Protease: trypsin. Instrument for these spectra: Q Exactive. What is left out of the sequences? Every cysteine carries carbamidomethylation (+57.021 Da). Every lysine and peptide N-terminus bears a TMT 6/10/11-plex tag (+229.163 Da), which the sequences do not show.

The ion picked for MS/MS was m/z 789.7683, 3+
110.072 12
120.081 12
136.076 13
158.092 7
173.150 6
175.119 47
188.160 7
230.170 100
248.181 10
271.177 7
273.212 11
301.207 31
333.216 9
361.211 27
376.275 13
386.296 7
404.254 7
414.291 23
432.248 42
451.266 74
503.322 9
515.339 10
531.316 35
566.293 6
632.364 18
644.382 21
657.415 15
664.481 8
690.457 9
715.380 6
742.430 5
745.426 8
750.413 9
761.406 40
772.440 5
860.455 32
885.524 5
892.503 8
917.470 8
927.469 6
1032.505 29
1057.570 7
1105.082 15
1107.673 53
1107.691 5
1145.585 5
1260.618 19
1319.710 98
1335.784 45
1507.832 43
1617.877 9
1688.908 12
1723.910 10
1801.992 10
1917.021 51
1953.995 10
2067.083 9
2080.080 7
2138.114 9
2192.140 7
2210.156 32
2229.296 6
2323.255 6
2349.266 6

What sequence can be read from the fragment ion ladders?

The precursor m/z of 789.7683 at charge 3+ translates to a neutral mass of 2366.283 Da.

Beginning at water plus a proton (19.018), read the y ions from the C-terminus:
y1 175.119: +156.101 = R
y3 451.266: +276.147 = a gap that could be L/I + Y
y4 566.293: +115.027 = D
y6 750.413: +184.120 = a gap that could be A + L/I
y7 1107.673: +357.260 = K(+229.16)
y9 1335.784: +228.111 = a gap that could be D + L/I, or E + V, or M + P
y11 1507.832: +172.048 = a gap that could be D + G
y13 1723.910: +216.078 = a gap that could be D + T, or E + S
y15 1953.995: +230.085 = a gap that could be E + T
y16 2067.083: +113.088 = L/I
From: last y ion; to: whole peptide (MH+); difference: 300.21 = A with the terminal +229.16

b series read N-terminus first; origin at a proton (1.007):
b1 301.207: +300.200 = A with the terminal +229.16
b2 414.291: +113.084 = L/I
b3 515.339: +101.048 = T
b4 644.382: +129.043 = E
b5 745.426: +101.044 = T
b6 860.455: +115.029 = D
b7 917.470: +57.015 = G
b8 1032.505: +115.035 = D
b9 1145.585: +113.080 = L/I
b10 1260.618: +115.033 = D
b11 1617.877: +357.259 = K(+229.16)
b12 1688.908: +71.031 = A
b13 1801.992: +113.084 = L/I
b14 1917.021: +115.029 = D
b15 2080.080: +163.059 = Y
From the final b ion to the full peptide (MH+, water subtracted): 269.20 = a gap that could be L/I + R

Joining the ladders at b 2080.080 and y 175.119: 113.10 = L/I

The matching sequence is ALTETDGDIDKAIDYLR, which has a calculated mass of 2366.274 Da. The ladders do not distinguish L from I.

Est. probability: 99%
Interpreted peaks:
- immonium Y, 136.076
- y1-NH3, 158.092
- y1, 175.119
- intact tag, 230.170
- y2-NH3, 271.177
- a1, 273.212
- b1, 301.207
- a2, 386.296
- b2, 414.291
- y3, 451.266
- b3, 515.339
- y4, 566.293
- b4, 644.382
- internal IDKA, 657.415
- b5, 745.426
- y6, 750.413
- b6, 860.455
- b13-H2O++, 892.503
- b7, 917.470
- b8, 1032.505
- y7, 1107.673
- b9, 1145.585
- b10, 1260.618
- y9, 1335.784
- y11, 1507.832
- b11, 1617.877
- b12, 1688.908
- y13, 1723.910
- b13, 1801.992
- b14, 1917.021
- y15, 1953.995
- y16, 2067.083
- b15, 2080.080